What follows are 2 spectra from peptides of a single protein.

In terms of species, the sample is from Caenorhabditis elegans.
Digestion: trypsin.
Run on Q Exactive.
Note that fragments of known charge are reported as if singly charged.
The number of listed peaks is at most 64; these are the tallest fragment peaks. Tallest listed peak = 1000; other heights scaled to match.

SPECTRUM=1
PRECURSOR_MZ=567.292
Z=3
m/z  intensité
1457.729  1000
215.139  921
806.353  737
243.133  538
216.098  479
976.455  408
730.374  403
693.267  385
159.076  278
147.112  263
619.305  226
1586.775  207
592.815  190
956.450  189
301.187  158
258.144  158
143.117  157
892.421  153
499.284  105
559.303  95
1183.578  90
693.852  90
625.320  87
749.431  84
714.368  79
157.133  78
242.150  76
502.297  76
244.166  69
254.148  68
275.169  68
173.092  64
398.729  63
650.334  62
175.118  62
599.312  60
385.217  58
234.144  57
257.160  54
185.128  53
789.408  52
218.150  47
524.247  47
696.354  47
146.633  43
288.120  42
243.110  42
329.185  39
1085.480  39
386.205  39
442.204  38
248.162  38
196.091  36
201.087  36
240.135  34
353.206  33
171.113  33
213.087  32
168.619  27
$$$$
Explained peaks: 1457.729 is y13, 215.139 is a2, 243.133 is b2, 159.076 is internal-AS, 147.112 is y1, 1586.775 is y14, 592.815 is y10²⁺, 258.144 is y2-NH3, 693.852 is y12²⁺, 714.368 is y6, 502.297 is y4, 275.169 is y2, 173.092 is internal-EA-CO, 650.334 is y11²⁺, 599.312 is y5-H2O, 385.217 is y3-H2O, 257.160 is y2-H2O, 288.120 is internal-EAS, 386.205 is y3-NH3, 201.087 is internal-EA, 213.087 is internal-PD
Match: LEASDISRNPDVQQK
Assignment confidence: 99%
Not ruled out: none in contention

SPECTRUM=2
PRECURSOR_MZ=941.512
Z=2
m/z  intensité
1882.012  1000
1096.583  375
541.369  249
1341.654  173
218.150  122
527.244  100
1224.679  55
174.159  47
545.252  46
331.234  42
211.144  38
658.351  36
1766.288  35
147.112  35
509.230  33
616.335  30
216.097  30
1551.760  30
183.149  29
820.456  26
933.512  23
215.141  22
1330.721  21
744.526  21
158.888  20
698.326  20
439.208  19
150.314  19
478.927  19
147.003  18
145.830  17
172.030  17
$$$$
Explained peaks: 1882.012 is precursor, 1096.583 is y10, 541.369 is y5, 1341.654 is b12, 218.150 is y2, 527.244 is b5-H2O, 1224.679 is y11, 545.252 is b5, 331.234 is y3, 211.144 is internal-PL, 658.351 is b6, 147.112 is y1, 216.097 is internal-TN, 1551.760 is b14, 183.149 is internal-PL-CO, 820.456 is y15²⁺, 215.141 is a2
Match: EITNSLKPEEAEPLLAK
Assignment confidence: 99%
Not ruled out: none in contention

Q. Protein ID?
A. Nuclear anchorage protein 1 (anc-1, Q9N4M4).